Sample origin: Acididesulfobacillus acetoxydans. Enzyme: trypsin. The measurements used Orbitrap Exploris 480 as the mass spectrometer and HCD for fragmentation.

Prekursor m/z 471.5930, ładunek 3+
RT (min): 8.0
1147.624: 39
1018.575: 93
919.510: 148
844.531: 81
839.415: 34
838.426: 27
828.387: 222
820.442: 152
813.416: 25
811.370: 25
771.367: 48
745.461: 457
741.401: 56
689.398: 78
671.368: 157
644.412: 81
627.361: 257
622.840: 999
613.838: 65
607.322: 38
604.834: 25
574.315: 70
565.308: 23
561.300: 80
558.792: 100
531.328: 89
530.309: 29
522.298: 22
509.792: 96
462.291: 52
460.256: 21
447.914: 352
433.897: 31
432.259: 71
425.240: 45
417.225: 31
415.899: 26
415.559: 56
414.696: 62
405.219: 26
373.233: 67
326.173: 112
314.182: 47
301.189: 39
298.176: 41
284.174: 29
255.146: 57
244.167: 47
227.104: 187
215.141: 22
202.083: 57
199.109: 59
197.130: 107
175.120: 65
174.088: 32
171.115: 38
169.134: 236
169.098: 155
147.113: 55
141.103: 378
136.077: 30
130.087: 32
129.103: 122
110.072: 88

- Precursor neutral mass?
  1411.757 Da [(m/z − 1.00728) × 3].

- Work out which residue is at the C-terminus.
  It is lysine (K).

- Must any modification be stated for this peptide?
  The answer is no.

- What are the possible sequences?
  APPEVVMKEREK
Probability: 99%

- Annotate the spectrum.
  {"147.113": "y(1)+", "432.259": "y(3)+", "561.300": "y(4)+", "689.398": "y(5)+", "820.442": "y(6)+", "919.510": "y(7)+", "460.256": "y(7)++", "1018.575": "y(8)+", "509.792": "y(8)++", "1147.624": "y(9)+", "574.315": "y(9)++", "622.840": "y(10)++", "671.368": "y(11)++", "447.914": "y(11)+++", "169.098": "b(2)+", "129.103": "y(1)-H2O+", "130.087": "y(1)-NH3+", "565.308": "y(9)-H2O++", "613.838": "y(10)-H2O++", "141.103": "a(2)+", "199.109": "int. PE-CO", "227.104": "int. PE", "326.173": "int. PEV", "425.240": "int. PEVV", "522.298": "int. PPEVV"}
Another precursor seems to contribute: PVTLVKER/2 at m/z 471.30, with y(1)+ 175.120, b(2)+ 197.130, b(3)+ 298.176, y(4)+ 531.328, y(5)+ 644.412, y(6)+ 745.461, y(7)+ 844.531